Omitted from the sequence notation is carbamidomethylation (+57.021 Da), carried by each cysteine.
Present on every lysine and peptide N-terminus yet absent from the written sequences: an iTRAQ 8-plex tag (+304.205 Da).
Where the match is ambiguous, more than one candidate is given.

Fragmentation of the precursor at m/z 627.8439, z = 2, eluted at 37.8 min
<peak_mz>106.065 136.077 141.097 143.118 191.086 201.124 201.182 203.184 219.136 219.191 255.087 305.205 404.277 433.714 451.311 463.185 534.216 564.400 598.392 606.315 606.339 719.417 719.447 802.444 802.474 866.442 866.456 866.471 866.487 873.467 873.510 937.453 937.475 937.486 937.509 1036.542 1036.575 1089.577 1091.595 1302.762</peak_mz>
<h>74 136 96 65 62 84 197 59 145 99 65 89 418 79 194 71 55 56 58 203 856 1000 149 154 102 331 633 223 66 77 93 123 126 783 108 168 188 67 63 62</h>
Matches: {"VSDIM(+15.99)AVLS": "almost certain, 99%"}
Calculated monoisotopic mass: 1253.6844 Da | Error: -8.9 ppm | Matched intensity: 54% | Cleavages seen: 6 of 8 | Measured neutral mass: 1253.673 Da | Order not fixed by the main ion series: S2-D3, L8-S9
Assigned peaks: y2-H2O = 201.124, y2 = 219.136, b1 = 404.277, int(SDIM(+15.99)) = 463.185, b3 = 606.339, b4 = 719.417, b5 = 866.456, b6 = 937.486, b7 = 1036.575

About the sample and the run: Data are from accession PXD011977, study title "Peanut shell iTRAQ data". The material is from Arachis hypogaea. Proteins were proteolysed with trypsin. MS instrument: TripleTOF 5600.